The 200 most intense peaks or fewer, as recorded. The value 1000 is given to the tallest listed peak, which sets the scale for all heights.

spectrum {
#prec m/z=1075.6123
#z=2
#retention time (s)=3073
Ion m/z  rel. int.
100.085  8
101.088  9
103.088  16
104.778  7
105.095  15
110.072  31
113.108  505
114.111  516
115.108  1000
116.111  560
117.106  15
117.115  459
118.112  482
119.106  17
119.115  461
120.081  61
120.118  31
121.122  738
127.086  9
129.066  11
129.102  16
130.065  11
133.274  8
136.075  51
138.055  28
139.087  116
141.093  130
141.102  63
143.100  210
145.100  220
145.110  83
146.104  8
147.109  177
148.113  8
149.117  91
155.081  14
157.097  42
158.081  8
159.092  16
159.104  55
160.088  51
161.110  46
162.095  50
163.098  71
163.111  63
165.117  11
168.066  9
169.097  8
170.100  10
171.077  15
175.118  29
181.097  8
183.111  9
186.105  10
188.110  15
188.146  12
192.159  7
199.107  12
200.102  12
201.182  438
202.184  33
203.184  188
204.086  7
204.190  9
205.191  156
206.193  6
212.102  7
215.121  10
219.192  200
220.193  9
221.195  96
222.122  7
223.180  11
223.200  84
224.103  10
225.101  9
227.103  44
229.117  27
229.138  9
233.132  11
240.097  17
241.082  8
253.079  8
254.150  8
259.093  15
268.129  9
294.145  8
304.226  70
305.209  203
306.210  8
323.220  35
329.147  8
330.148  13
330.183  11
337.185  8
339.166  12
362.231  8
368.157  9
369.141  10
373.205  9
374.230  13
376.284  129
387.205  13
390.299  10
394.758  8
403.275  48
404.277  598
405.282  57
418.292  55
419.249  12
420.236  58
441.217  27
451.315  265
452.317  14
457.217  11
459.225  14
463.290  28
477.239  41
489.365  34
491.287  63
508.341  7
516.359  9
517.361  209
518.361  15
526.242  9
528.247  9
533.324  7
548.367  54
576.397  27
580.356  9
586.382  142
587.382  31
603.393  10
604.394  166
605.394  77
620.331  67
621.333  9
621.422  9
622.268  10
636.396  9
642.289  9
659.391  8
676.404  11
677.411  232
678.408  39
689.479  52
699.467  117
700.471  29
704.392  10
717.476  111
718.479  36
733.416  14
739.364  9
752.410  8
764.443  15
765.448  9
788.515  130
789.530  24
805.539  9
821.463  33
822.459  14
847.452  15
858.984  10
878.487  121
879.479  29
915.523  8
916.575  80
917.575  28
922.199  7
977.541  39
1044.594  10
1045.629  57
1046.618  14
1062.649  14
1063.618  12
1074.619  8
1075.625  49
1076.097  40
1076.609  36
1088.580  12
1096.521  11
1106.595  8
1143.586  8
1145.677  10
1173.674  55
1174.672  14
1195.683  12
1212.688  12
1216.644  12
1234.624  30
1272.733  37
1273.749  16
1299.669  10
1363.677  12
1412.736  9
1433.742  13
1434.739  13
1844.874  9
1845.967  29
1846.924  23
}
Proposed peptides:
1. (itraq8)-VLSLAQEQVGGSPEK(itraq8), 0.99
PTMs: an iTRAQ 8-plex tag on the N-terminus and an iTRAQ 8-plex tag on K15 | Molecular formula: C80[13C]14H160N24[15N]2O30 | Theoretical neutral mass: 2149.2204 Da | Mass error: -4.8 ppm | Bonds covered: 14 of 14 | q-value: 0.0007
Marked peaks:
113.108	reporter ion
114.111	reporter ion
115.108	reporter ion
116.111	reporter ion
117.106	reporter ion
117.115	reporter ion
118.112	reporter ion
119.106	reporter ion
119.115	reporter ion
120.118	reporter ion
121.122	reporter ion
305.209	tag ion
306.210	tag ion 13C
329.147	internal-AQE
376.284	a1
404.277	b1
405.282	b1 13C
451.315	y1
452.317	y1 13C
489.365	a2
517.361	b2
518.361	b2 13C
576.397	a3
580.356	y2
586.382	b3-H2O
587.382	b3-H2O 13C
604.394	b3
605.394	b3 13C
659.391	y3-H2O
677.411	y3
689.479	a4
699.467	b4-H2O
700.471	b4-H2O 13C
717.476	b4
718.479	b4 13C
764.443	y4
765.448	y4 13C
788.515	b5
821.463	y5
878.487	y6
916.575	b6
917.575	b6 13C
977.541	y7
1045.629	b7
1088.580	y8-NH3
1145.677	a8
1173.674	b8
1174.672	b8 13C
1216.644	y9-H2O
1272.733	b9
1433.742	y11
1434.739	y11 13C

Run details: Sample species: Homo sapiens. Sample details: material: uterosacral ligament connective tissue. The enzyme used for digestion was trypsin. The experiment used Q Exactive as its mass spectrometer.